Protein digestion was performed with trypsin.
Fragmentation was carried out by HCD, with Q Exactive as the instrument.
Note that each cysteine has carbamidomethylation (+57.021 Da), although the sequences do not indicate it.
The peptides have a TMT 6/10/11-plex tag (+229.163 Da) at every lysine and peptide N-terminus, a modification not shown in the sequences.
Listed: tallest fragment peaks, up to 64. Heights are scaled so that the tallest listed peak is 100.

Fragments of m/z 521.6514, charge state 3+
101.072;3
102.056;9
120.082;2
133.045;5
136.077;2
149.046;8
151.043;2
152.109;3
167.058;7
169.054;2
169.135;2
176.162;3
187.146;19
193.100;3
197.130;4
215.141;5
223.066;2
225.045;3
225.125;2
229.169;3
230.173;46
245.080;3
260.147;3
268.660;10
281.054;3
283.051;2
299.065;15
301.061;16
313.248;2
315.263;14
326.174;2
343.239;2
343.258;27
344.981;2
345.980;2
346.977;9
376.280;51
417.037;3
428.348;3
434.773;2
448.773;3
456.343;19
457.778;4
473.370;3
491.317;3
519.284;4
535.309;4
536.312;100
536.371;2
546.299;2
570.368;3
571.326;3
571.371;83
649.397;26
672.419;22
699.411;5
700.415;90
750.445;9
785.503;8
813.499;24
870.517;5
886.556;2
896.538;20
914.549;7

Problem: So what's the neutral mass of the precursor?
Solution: Taking the proton mass 1.00728 off the m/z and then multiplying by 3 gives 1561.932 Da.

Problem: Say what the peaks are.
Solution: y1 376.28, y2 536.31, y2 2+ 268.66, y3 649.40, y4 750.45, b1 343.26, b2 456.34, b3 571.37, b4 700.42, b5 813.50, b6 914.55, y2-NH3 519.28, y2-NH3 2+ 260.15, b6-H2O 896.54, a1 315.26, a2 428.35, a4 672.42, a5 785.50, a6 886.56, internal-LT-CO 187.15, internal-LT-H2O 197.13, internal-LT 215.14, internal-DE 245.08, imm. E 102.06, imm. C(cam) 133.05, tag ion 230.17

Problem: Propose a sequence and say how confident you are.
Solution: ILDELTLCK
Conf.: 0.99
Close rivals: n/a

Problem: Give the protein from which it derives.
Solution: Keratin, type I cuticular Ha1 (Krt31, Q61765, Mus musculus), residues 165 to 173; it is shared, with other genes numbering 4.

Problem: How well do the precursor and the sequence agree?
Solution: Expected m/z 521.6458; deviation +10.8 ppm.